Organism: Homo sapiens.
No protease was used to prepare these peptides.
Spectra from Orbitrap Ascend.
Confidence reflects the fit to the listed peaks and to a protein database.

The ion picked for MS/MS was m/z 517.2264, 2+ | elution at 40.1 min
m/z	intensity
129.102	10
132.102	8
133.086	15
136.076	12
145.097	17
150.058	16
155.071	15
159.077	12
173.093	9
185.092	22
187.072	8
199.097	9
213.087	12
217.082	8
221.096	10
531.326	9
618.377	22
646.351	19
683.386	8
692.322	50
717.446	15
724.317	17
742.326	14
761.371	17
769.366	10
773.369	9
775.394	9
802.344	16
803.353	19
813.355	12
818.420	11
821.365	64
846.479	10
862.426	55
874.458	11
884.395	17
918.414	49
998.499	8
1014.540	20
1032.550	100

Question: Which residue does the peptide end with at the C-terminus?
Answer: M, methionine.

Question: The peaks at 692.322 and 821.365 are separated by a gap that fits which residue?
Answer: Delta = 129.043; match: glutamate (E) (residue mass 129.043).

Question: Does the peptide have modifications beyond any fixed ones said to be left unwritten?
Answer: The answer is no.

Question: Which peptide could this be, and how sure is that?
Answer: DPESRPMAM [0.99]

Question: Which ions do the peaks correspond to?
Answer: 150.058 = y1, 185.092 = a2, 213.087 = b2, 221.096 = y2, 692.322 = y6, 803.353 = y7-H2O, 813.355 = b7, 821.365 = y7, 884.395 = b8, 918.414 = y8

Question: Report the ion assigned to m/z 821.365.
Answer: The peak at m/z 821.365 comes from y7, that is, the last 7 residues (ESRPMAM), charge 1+.

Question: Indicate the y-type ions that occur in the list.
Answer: y1, y2, y6, y7 and y8.

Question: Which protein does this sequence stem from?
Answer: SWI/SNF complex subunit SMARCC1 (SMARCC1, Q92922), residues 540 to 548.

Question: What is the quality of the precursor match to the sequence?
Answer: Error in ppm: +1.3 (calculated m/z 517.2257).